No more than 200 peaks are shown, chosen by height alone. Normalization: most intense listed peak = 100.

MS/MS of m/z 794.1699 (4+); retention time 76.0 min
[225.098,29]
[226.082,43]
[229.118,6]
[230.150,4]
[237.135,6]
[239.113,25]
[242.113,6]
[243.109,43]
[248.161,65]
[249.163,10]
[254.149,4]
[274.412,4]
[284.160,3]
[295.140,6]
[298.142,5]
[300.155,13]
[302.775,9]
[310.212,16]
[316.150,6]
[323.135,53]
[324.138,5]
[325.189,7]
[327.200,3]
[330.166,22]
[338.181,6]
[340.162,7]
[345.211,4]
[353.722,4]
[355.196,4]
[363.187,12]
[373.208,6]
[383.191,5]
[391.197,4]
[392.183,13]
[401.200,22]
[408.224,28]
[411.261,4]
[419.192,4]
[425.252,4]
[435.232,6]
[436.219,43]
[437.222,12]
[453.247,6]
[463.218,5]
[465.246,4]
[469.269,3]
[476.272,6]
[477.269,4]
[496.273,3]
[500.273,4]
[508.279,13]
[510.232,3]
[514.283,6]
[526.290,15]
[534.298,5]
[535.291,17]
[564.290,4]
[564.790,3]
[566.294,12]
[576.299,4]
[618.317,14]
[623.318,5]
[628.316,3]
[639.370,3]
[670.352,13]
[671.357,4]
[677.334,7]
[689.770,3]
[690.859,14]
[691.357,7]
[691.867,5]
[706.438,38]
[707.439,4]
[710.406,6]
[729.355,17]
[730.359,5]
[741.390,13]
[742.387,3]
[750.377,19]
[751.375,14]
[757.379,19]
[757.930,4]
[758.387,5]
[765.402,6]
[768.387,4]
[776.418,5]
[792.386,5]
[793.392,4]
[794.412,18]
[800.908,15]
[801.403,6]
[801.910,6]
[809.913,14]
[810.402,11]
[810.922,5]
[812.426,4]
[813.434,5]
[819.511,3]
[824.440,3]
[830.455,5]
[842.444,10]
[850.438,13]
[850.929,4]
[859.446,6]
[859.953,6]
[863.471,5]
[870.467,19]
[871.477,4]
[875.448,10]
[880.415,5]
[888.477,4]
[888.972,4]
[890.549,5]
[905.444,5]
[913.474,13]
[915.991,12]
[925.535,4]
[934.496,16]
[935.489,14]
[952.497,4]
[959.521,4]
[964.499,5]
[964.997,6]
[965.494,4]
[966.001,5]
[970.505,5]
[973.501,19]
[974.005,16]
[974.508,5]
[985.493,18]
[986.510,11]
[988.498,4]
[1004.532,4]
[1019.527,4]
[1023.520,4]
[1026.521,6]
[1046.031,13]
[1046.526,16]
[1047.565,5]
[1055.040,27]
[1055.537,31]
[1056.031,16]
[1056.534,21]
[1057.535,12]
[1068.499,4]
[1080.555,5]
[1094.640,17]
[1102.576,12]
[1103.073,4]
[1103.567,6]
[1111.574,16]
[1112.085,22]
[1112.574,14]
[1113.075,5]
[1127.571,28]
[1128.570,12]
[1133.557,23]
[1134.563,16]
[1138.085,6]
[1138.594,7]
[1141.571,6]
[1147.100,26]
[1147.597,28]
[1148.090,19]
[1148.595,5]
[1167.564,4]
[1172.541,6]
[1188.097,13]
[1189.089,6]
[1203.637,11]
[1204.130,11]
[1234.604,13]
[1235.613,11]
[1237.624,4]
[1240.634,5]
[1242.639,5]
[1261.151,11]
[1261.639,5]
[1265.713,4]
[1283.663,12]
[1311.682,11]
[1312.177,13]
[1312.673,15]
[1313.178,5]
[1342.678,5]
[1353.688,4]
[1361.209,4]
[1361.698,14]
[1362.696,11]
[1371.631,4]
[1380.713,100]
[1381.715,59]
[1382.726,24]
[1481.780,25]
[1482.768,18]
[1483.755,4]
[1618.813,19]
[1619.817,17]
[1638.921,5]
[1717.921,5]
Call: QNPLVTDLALYDIVHTPGVAADLSH(cam)IDTK (90%)
Mods: carbamidomethylation on H25
Calculated mass: 3172.6404 Da
Precursor mass error: +3.2 ppm
Share of listed intensity explained: 68%
Backbone bonds with an ion: 24 of 28
Protein: Malate dehydrogenase, mitochondrial (Mdh2, Q9VEB1)
Species: Drosophila melanogaster
Precursor neutral mass: 3172.650 Da
Residues whose order the peaks leave open: Q1-N2, G18-V19, T28-K29
What each peak is:
mz,ion
225.098,b2-H2O
226.082,b2-NH3
229.118,internal DL
230.150,y2-H2O
237.135,internal VH
239.113,internal HT
243.109,b2
248.161,y2
249.163,y2 13C
254.149,internal PGV
298.142,internal VTD-H2O
300.155,internal DLA
310.212,internal PLV
316.150,internal VTD
323.135,b3-NH3
324.138,b3-NH3 13C
325.189,internal NPL
330.166,internal TDL
338.181,internal VHT
340.162,b3
355.196,internal TPGV
363.187,y3
392.183,internal LYD
401.200,internal TDLA
411.261,internal PLVT
425.252,a4
435.232,b4-H2O
436.219,b4-NH3
437.222,b4-NH3 13C
453.247,b4
463.218,internal ALYD
465.246,internal DIVH
476.272,y4
510.232,internal DLSH(cam)
526.290,internal PLVTD
534.298,b5-H2O
535.291,b5-NH3
564.290,y10++
564.790,y10++ 13C
639.370,internal PLVTDL
670.352,y5
671.357,y5 13C
690.859,y13++
691.357,y13++ 13C
741.390,y14++
750.377,b7-H2O
751.375,b7-H2O 13C
757.379,y6
758.387,y6 13C
768.387,b7
800.908,y15-H2O++
801.403,y15-H2O++ 13C
801.910,y15-H2O++ 13C2
809.913,y15++
850.438,y16-H2O++
850.929,y16-NH3++
859.446,y16++
859.953,y16++ 13C
863.471,b8-H2O
870.467,y7
871.477,y7 13C
888.477,b16-H2O++
888.972,b16-H2O++ 13C
915.991,y17++
934.496,b9-H2O
964.499,y18-H2O++
964.997,y18-H2O++ 13C
965.494,y18-H2O++ 13C2
966.001,y18-H2O++ 13C3
973.501,y18++
974.005,y18++ 13C
974.508,y18++ 13C2
985.493,y8
1046.031,y19-H2O++
1046.526,y19-H2O++ 13C
1055.040,y19++
1055.537,y19++ 13C
1056.031,y19++ 13C2
1056.534,y19++ 13C3
1102.576,y20-H2O++
1103.073,y20-H2O++ 13C
1103.567,y20-H2O++ 13C2
1111.574,y20++
1112.085,y20++ 13C
1127.571,y10
1128.570,y10 13C
1138.085,y21-H2O++
1138.594,y21-H2O++ 13C
1147.100,y21++
1147.597,y21++ 13C
1148.090,y21++ 13C2
1148.595,y21++ 13C3
1203.637,y22++
1204.130,y22++ 13C
1261.151,y23++
1283.663,y12
1311.682,y24++
1312.177,y24++ 13C
1312.673,y24++ 13C2
1313.178,y24++ 13C3
1361.209,y25++
1380.713,y13
1381.715,y13 13C
1382.726,y13 13C2
1618.813,y15
1619.817,y15 13C

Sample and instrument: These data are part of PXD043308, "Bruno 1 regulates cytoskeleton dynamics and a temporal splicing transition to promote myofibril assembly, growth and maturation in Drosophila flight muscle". Sample species: Drosophila melanogaster. Experimental condition: material: flight muscle. Protease for the digest: trypsin. The instrument in this experiment was Q Exactive HF; ions were fragmented by HCD.